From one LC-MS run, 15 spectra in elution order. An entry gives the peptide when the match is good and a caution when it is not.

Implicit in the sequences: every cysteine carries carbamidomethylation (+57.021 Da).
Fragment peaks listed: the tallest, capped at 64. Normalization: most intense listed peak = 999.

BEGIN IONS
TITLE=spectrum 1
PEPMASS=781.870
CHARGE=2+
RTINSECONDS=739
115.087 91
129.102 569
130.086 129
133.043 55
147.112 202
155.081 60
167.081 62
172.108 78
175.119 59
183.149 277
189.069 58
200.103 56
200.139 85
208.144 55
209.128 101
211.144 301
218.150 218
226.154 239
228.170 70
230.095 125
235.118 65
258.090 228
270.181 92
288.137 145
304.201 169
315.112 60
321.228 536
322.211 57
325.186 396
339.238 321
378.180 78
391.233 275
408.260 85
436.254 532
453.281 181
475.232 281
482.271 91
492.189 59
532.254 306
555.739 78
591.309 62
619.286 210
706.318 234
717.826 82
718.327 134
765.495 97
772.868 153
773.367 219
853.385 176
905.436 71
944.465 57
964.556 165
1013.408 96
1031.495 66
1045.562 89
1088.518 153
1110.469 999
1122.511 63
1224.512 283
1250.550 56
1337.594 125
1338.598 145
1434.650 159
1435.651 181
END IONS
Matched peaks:
147.112	y1 +K
218.150	y2 +A
378.180	y3 +C
475.232	y4 +P
532.254	y5 +G
619.286	y6 +S
706.318	y7 +S
853.385	y8 +F
1013.408	y9 +C
1110.469	y10 +P
555.739	y10++
1224.512	y11 +N
1337.594	y12 +L
1434.650	y13 +P
717.826	y13++
226.154	b2 +KP
339.238	b3 +L
453.281	b4 +N
944.465	b8
1031.495	b9 +S
1088.518	b10 +G
129.102	y1-H2O
130.086	y1-NH3
200.139	y2-H2O
208.144	b2-H2O
209.128	b2-NH3
321.228	b3-H2O
322.211	b3-NH3
436.254	b4-NH3
772.868	parent-H2O++
773.367	parent-NH3++
155.081	internal GP
183.149	internal PL-CO
211.144	internal PL
230.095	internal PC-CO
258.090	internal PC
315.112	internal GPC
325.186	internal PLN
492.189	internal PCFS
133.043	imm. C(cam)
718.327	y13++ isotope
1338.598	y12 isotope
1435.651	y13 isotope
ID: KPLNPCFSSGPCAK (good)
Modifications: only the fixed ones | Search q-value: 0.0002 | From protein: phosphoserine transaminase (Cthe_0295, A3DC54) | Measured neutral mass: 1561.725 Da

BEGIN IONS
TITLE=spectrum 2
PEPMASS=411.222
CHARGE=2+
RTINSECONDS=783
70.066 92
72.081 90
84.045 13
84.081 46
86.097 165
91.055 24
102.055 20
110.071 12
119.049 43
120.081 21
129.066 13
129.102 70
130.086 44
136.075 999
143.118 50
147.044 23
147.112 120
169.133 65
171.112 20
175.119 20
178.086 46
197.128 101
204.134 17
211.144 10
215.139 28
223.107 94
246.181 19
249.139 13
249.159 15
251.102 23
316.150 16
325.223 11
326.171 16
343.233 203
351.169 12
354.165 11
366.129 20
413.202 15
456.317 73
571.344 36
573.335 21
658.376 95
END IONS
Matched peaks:
147.112	y1 +K
246.181	y2 +V
343.233	y3 +P
456.317	y4 +L
571.344	y5 +D
658.376	y6 +S
251.102	b2 +YS
366.129	b3 +D
129.102	y1-H2O
130.086	y1-NH3
325.223	y3-H2O
223.107	a2
169.133	internal PV-CO
197.128	internal PV
211.144	internal LP
316.150	internal SDL
326.171	internal DLP
413.202	internal SDLP
70.066	imm. P
72.081	imm. V
84.081	imm. K-NH3
86.097	imm. L/I
136.075	imm. Y
ID: YSDLPVK (firm)
Modifications: none | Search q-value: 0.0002 | From protein: 3-oxoacyl-[acyl-carrier-protein] synthase 2 (fabF, B5Y774) | Measured neutral mass: 820.429 Da

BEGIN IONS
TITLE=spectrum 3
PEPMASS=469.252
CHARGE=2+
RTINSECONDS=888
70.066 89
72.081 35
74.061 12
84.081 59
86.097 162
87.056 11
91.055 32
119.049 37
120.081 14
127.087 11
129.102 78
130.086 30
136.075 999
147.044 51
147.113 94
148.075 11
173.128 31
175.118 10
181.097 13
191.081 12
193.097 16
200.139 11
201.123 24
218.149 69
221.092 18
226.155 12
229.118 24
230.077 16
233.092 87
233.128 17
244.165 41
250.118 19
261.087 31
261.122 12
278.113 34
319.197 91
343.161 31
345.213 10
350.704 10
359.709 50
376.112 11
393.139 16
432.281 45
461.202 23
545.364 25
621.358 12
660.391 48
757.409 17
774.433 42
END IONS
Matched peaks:
147.113	y1 +K
218.149	y2 +A
319.197	y3 +T
432.281	y4 +L
545.364	y5 +L
660.391	y6 +D
774.433	y7 +N
278.113	b2 +YN
393.139	b3 +D
129.102	y1-H2O
130.086	y1-NH3
200.139	y2-H2O
201.123	y2-NH3
757.409	y7-NH3
261.087	b2-NH3
376.112	b3-NH3
250.118	a2
229.118	internal DL
230.077	internal ND
343.161	internal NDL
74.061	imm. T
84.081	imm. K-NH3
86.097	imm. L/I
87.056	imm. N
136.075	imm. Y
ID: YNDLLTAK (firm)
Modifications: none | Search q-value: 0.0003 | From protein: Outer membrane efflux protein (Cthe_1764, A3DGA6) | Measured neutral mass: 936.489 Da

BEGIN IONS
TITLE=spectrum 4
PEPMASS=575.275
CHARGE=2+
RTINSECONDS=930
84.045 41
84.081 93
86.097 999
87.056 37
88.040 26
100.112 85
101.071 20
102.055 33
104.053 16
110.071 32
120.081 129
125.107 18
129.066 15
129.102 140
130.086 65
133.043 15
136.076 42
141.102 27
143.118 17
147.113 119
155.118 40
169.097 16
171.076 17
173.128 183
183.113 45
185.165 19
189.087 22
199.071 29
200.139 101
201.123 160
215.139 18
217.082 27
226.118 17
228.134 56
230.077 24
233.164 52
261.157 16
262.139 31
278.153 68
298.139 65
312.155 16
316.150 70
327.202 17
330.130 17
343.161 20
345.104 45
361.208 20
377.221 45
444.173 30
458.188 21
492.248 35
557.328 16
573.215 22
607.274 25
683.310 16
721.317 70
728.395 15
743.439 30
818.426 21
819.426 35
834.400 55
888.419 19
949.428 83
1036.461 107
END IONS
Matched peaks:
147.113	y1 +K
278.153	y2 +M
377.221	y3 +V
492.248	y4 +D
607.274	y5 +D
721.317	y6 +N
834.400	y7 +L
949.428	y8 +D
1036.461	y9 +S
201.123	b2 +LS
316.150	b3 +D
129.102	y1-H2O
130.086	y1-NH3
183.113	b2-H2O
298.139	b3-H2O
173.128	a2
200.139	internal LN-CO
228.134	internal LN
230.077	internal ND
330.130	internal DDV
343.161	internal DLN
345.104	internal NDD
444.173	internal NDDV
458.188	internal DLND
84.081	imm. K-NH3
86.097	imm. L/I
87.056	imm. N
88.040	imm. D
104.053	imm. M
ID: LSDLNDDVMK (fair); alternatively ISDLNDDVMK (speculative)
These differ only by I and L, which have the same mass.
Measured neutral mass: 1148.535 Da

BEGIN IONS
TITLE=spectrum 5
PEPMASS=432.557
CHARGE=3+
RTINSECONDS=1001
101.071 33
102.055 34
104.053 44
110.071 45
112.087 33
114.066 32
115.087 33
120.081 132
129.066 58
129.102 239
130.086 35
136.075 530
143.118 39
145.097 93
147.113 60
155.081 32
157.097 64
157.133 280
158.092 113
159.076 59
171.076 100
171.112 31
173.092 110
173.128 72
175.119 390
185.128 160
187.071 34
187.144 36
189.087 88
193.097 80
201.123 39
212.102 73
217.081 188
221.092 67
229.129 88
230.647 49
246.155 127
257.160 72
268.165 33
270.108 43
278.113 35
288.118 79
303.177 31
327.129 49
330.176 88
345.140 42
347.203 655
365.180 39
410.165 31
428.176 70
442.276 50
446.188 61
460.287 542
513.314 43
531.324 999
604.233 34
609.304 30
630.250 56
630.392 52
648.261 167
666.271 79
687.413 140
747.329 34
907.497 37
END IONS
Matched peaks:
175.119	y1 +R
246.155	y2 +A
347.203	y3 +T
460.287	y4 +L
230.647	y4++
531.324	y5 +A
630.392	y6 +V
687.413	y7 +G
907.497	y9 +GY
217.081	b2 +TD
288.118	b3 +A
446.188	b5 +TG
666.271	b7 +YG
158.092	y1-NH3
229.129	y2-NH3
330.176	y3-NH3
442.276	y4-H2O
513.314	y5-H2O
257.160	y5-H2O++
270.108	b3-H2O
428.176	b5-H2O
648.261	b7-H2O
747.329	b8-H2O
189.087	a2
129.102	internal GV-CO
143.118	internal VA-CO
145.097	internal AT-CO
155.081	internal AT-H2O
157.097	internal GV
157.133	internal AL-CO
159.076	internal TG
171.112	internal VA
173.092	internal AT
185.128	internal AL
187.071	internal DA
193.097	internal GY-CO
221.092	internal GY
278.113	internal GYG
345.140	internal DATG
112.087	imm. R-NH3
136.075	imm. Y
ID: TDATGYGVALTAR (firm)
Modifications: none | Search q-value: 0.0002 | From protein: Glutamate dehydrogenase (COPRO5265_0158, B5Y6Y1) | Measured neutral mass: 1294.649 Da

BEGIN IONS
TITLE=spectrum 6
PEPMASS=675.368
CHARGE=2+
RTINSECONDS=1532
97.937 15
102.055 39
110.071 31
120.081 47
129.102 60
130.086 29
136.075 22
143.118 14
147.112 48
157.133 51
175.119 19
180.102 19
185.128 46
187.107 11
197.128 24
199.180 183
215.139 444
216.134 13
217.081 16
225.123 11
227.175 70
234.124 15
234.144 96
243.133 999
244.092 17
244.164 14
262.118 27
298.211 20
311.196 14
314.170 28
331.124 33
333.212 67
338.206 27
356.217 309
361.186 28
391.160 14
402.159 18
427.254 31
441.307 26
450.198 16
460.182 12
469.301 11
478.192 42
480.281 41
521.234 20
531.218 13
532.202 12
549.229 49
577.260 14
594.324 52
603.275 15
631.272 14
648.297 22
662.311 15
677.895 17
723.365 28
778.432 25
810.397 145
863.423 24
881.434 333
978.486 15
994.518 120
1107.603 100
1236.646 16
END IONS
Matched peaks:
147.112	y1 +K
234.144	y2 +S
333.212	y3 +V
480.281	y4 +F
594.324	y5 +N
723.365	y6 +E
810.397	y7 +S
881.434	y8 +A
994.518	y9 +I
1107.603	y10 +L
1236.646	y11 +E
243.133	b2 +IE
356.217	b3 +L
469.301	b4 +I
129.102	y1-H2O
130.086	y1-NH3
216.134	y2-H2O
863.423	y8-H2O
225.123	b2-H2O
338.206	b3-H2O
215.139	a2
441.307	a4
157.133	internal IA-CO
185.128	internal IA
187.107	internal VS
199.180	internal LI-CO
217.081	internal SE
227.175	internal LI
234.124	internal NF-CO
244.092	internal EN
262.118	internal NF
298.211	internal LIA
331.124	internal SEN
361.186	internal NFV
391.160	internal ENF
402.159	internal ASEN
427.254	internal ELIA
478.192	internal SENF
102.055	imm. E
120.081	imm. F
ID: IELIASENFVSK (firm)
Modifications: none | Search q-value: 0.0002 | Measured neutral mass: 1348.721 Da

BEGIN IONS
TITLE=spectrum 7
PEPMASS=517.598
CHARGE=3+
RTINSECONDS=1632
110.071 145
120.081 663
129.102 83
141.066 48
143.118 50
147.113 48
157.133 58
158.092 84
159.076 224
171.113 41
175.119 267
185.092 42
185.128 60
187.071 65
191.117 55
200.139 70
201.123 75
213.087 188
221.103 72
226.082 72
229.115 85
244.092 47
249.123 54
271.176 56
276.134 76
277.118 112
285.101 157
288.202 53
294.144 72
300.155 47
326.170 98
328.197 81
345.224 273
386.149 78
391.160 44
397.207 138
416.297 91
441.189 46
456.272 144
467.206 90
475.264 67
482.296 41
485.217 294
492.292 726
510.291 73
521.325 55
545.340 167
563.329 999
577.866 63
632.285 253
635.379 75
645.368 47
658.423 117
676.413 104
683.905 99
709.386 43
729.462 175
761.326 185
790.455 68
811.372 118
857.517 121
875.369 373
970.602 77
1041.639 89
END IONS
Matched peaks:
175.119	y1 +R
288.202	y2 +L
345.224	y3 +G
492.292	y4 +F
563.329	y5 +A
676.413	y6 +I
790.455	y7 +N
285.101	b2 +HM(+15.99)
386.149	b3 +T
485.217	b4 +V
632.285	b5 +F
761.326	b6 +E
875.369	b7 +N
158.092	y1-NH3
271.176	y2-NH3
328.197	y3-NH3
475.264	y4-NH3
221.103	b2-CH4SO
467.206	b4-H2O
811.372	b7-CH4SO
143.118	internal GL-CO
157.133	internal IA-CO
171.113	internal GL
185.128	internal IA
201.123	internal TV
226.082	internal EN-H2O
244.092	internal EN
249.123	internal FE-CO
276.134	internal AFG
277.118	internal FE
391.160	internal FEN
110.071	imm. H
120.081	imm. F
ID: HM(+15.99)TVFENIAFGLR (firm)
Modifications: oxidation on M2 | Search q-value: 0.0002 | From protein: Sulfate ABC transporter, ATPase subunit (Cthe_2534, A3DIF7) | Measured neutral mass: 1549.772 Da
Probably mixed in: DAPDIALQAIELRK [z=3] - y1 147.113, b2 187.071, y3 416.297, y4 545.340, y5 658.423, y6 729.462, y7 857.517, y8 970.602, y9 1041.639

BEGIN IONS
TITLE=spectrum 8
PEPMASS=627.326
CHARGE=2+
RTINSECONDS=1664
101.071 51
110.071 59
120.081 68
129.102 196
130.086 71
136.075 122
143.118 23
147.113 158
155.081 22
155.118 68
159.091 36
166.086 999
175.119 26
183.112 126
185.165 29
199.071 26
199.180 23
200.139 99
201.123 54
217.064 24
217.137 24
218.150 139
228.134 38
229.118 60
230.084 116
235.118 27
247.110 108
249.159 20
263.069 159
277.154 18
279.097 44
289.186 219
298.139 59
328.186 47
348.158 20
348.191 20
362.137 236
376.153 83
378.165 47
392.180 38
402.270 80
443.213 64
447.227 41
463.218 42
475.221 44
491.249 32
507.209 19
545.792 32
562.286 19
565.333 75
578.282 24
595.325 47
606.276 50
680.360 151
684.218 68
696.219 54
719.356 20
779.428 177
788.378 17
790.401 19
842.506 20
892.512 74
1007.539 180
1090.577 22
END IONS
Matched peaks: none made
ID: unassigned
Measured neutral mass: 1252.637 Da

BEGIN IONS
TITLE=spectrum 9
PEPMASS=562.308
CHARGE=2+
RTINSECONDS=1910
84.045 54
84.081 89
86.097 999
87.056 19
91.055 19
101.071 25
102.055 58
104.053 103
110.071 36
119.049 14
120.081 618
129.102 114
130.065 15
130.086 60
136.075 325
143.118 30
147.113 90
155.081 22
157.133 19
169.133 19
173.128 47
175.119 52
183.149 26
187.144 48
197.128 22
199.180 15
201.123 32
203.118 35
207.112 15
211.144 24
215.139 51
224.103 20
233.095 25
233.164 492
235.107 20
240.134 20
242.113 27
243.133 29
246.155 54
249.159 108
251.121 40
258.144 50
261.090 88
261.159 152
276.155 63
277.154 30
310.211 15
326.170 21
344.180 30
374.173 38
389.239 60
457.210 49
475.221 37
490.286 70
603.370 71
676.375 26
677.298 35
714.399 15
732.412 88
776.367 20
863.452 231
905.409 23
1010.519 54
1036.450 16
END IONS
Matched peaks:
147.113	y1 +K
276.155	y2 +E
389.239	y3 +L
490.286	y4 +T
603.370	y5 +L
732.412	y6 +E
863.452	y7 +M
1010.519	y8 +F
261.159	b2 +LF
129.102	y1-H2O
130.086	y1-NH3
258.144	y2-H2O
714.399	y6-H2O
233.164	a2
187.144	internal LT-CO
197.128	internal LT-H2O
215.139	internal LT
233.095	internal ME-CO
243.133	internal EL
261.090	internal ME
326.170	internal ELT-H2O
344.180	internal ELT
374.173	internal MEL
475.221	internal MELT
84.045	imm. E-H2O
84.081	imm. K-NH3
86.097	imm. L/I
102.055	imm. E
104.053	imm. M
120.081	imm. F
ID: LFMELTLEK (firm)
Modifications: none | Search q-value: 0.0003 | From protein: DNA-directed RNA polymerase subunit alpha (rpoA, F4LSW3) | Measured neutral mass: 1122.601 Da

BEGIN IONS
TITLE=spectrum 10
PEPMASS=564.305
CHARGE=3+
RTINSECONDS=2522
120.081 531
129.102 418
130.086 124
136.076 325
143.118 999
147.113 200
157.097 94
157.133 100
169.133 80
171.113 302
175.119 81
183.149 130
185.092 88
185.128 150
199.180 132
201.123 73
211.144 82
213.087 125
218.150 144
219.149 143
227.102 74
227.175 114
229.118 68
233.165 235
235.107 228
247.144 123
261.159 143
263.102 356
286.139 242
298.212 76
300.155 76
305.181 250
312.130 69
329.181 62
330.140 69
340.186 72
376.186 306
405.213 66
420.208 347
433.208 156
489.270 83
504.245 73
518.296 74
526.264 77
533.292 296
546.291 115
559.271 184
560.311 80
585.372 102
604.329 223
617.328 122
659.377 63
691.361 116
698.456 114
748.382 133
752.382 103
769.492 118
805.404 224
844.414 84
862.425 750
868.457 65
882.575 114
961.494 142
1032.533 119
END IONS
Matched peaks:
147.113	y1 +K
218.150	y2 +A
305.181	y3 +S
420.208	y4 +D
533.292	y5 +I
604.329	y6 +A
691.361	y7 +S
748.382	y8 +G
805.404	y9 +G
862.425	y10 +G
961.494	y11 +V
1032.533	y12 +A
171.113	b2 +GI
286.139	b3 +D
433.208	b4 +F
546.291	b5 +I
659.377	b6 +L
129.102	y1-H2O
130.086	y1-NH3
201.123	y2-NH3
844.414	y10-H2O
752.382	y16-NH3++
143.118	a2
405.213	a4
518.296	a5
157.097	internal VG
157.133	internal LA-CO
185.128	internal LA
199.180	internal IL-CO
227.175	internal IL
229.118	internal ID
233.165	internal FI-CO
235.107	internal DF-CO
261.159	internal FI
263.102	internal DF
298.212	internal ILA
300.155	internal AID
329.181	internal GSAI
376.186	internal IDF
489.270	internal IDFI
120.081	imm. F
ID: GIDFILAVGGGSAIDSAK (firm)
Modifications: none | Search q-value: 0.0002 | From protein: Iron-containing alcohol dehydrogenase (Cthe_0101, A3DBL3) | Measured neutral mass: 1689.893 Da

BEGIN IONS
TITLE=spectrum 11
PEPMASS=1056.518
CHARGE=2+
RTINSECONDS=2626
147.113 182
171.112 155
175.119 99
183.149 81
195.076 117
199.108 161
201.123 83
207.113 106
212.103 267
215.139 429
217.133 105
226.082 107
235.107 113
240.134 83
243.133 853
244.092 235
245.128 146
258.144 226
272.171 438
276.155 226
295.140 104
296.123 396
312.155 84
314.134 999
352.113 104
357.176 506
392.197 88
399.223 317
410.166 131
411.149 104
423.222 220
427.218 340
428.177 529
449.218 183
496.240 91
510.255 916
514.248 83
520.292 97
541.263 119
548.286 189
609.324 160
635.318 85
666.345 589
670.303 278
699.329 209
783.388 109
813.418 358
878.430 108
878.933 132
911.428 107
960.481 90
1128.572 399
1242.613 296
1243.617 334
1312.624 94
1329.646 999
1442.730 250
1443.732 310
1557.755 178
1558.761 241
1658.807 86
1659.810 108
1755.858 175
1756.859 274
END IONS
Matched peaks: none made
ID: unidentified
Measured neutral mass: 2111.021 Da

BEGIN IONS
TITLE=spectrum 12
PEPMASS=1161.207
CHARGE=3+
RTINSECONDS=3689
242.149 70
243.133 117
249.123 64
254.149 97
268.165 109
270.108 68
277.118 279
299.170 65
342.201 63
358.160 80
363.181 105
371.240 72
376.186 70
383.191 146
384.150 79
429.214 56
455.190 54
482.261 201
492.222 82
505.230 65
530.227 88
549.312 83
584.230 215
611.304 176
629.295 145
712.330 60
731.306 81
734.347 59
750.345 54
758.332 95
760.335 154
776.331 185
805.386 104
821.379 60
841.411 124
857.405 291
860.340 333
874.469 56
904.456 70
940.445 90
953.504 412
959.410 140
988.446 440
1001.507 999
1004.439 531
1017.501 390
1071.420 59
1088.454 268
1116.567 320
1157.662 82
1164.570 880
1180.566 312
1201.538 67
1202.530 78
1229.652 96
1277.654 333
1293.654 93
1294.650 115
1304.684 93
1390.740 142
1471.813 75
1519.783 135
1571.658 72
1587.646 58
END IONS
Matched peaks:
363.181	y3 +GMR
492.222	y4 +E
734.347	y6 +LE
805.386	y7 +A
904.456	y8 +V
1001.507	y9 +P
1164.570	y10 +Y
1277.654	y11 +I
1390.740	y12 +L
1519.783	y13 +E
383.191	b4
482.261	b5 +V
611.304	b6 +E
758.332	b7 +M(+15.99)
857.405	b8 +V
1004.439	b9 +M(+15.99)
1587.646	b15
940.445	b9-CH4SO
243.133	internal EL
249.123	internal EF-CO
254.149	internal PGV
268.165	internal PVA
270.108	internal DPG
277.118	internal EF
342.201	internal VEL
358.160	internal EVE
376.186	internal FEV
384.150	internal PGDN
455.190	internal PGDNA
505.230	internal EFEV
530.227	internal PGVEM(+15.99)
584.230	internal PGDNAE
629.295	internal PGVEM(+15.99)V
ID: LDPGVEM(+15.99)VM(+15.99)PGDNAEFEVELIYPVALEEGMR (firm)
Modifications: oxidation on M7 and oxidation on M9 | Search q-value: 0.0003 | From protein: Elongation factor Tu (tuf, B5Y989) | Measured neutral mass: 3480.599 Da

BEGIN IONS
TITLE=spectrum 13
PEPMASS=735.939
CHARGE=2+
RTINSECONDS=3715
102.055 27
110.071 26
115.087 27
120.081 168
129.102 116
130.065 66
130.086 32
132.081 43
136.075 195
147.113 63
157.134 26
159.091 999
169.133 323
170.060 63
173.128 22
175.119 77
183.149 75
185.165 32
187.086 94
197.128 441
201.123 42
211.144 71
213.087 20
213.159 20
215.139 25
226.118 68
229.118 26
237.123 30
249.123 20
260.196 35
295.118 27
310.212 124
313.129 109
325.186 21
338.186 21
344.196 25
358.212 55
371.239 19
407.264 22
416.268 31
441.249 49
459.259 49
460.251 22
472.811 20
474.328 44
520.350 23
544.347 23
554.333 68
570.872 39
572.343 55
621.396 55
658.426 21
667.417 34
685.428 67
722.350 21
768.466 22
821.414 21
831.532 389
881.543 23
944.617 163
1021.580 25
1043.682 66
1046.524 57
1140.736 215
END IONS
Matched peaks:
147.113	y1 +K
260.196	y2 +L
474.328	y4 +TL
621.396	y5 +F
831.532	y7 +PI
416.268	y7++
944.617	y8 +L
472.811	y8++
1043.682	y9 +V
1140.736	y10 +P
570.872	y10++
129.102	y1-H2O
130.086	y1-NH3
407.264	y7-H2O++
313.129	b3-H2O
169.133	internal PV-CO
183.149	internal LP-CO
185.165	internal VL-CO
197.128	internal PV
211.144	internal LP
213.159	internal VL
215.139	internal TL
249.123	internal FT
310.212	internal PVL
358.212	internal PIF
459.259	internal PIFT
520.350	internal PVLPI
572.343	internal PIFTL
667.417	internal PVLPIF
685.428	internal PIFTLL
120.081	imm. F
159.091	imm. W
ID: GSWPVLPIFTLLK (firm)
Modifications: none | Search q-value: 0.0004 | From protein: Phosphoribosylformylglycinamidine cyclo-ligase (purM, A3DEV1) | Measured neutral mass: 1469.863 Da

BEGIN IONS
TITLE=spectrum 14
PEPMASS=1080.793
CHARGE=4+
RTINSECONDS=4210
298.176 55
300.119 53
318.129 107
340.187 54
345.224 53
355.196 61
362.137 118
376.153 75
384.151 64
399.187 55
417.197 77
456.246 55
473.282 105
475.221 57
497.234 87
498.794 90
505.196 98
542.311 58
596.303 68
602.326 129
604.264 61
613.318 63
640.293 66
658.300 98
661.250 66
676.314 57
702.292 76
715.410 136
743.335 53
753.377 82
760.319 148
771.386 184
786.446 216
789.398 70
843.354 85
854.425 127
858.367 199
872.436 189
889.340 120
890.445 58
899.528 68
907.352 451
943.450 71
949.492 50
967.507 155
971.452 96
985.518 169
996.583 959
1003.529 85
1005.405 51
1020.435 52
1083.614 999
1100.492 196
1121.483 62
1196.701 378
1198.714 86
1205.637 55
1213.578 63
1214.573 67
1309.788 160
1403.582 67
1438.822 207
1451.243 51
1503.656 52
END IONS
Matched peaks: none made
ID: unassigned
Measured neutral mass: 4319.143 Da

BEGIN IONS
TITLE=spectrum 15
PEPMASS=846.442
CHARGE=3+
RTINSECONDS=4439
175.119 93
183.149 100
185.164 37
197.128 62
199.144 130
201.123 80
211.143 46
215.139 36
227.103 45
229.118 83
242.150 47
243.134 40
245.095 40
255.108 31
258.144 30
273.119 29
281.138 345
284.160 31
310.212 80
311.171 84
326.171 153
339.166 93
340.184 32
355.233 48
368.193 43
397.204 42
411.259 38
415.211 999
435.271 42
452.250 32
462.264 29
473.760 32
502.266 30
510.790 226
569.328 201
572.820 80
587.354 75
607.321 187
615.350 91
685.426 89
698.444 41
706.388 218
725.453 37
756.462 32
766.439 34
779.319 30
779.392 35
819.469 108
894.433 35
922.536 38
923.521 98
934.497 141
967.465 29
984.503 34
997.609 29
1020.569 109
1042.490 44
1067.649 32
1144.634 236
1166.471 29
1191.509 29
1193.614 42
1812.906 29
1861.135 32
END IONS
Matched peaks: none made
ID: no confident match
Measured neutral mass: 2536.304 Da

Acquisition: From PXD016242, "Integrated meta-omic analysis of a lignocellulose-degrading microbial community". Digestion was done with trypsin. Fragmentation was carried out by HCD, with Q Exactive as the instrument.